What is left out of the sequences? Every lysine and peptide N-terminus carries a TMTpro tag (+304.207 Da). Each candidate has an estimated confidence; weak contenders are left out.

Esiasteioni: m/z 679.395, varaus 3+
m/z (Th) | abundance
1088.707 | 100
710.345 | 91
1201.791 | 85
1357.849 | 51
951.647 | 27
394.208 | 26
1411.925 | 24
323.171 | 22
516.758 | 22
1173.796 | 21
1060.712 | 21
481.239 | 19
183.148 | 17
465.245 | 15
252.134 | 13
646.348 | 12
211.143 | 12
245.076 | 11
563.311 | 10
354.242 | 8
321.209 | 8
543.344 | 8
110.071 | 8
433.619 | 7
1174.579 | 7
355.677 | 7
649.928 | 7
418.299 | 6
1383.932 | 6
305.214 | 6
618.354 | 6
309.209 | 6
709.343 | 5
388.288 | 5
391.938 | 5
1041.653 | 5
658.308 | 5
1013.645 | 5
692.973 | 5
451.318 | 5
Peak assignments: {"imm H": 110.071, "y2-H2O": 245.076, "intact tag": 305.214, "b1": 418.299, "b6²⁺": 649.928, "b3": 951.647, "a4": 1060.712, "b4": 1088.707, "a5": 1173.796, "b5": 1201.791, "a7": 1383.932, "b7": 1411.925}
Candidates, best first:
1) LKTHLPIFSQED | 98%
Share of listed intensity explained: 44% | Bonds covered: 6 of 11 | Protein's organism: Mus musculus | Observed mass: 2035.163 Da | Order not fixed by the main ion series: K2-T3, F8-D12

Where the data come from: Derived from Mus musculus. Proteins were cut into peptides with trypsin. For these measurements the instrument was Orbitrap Fusion Lumos.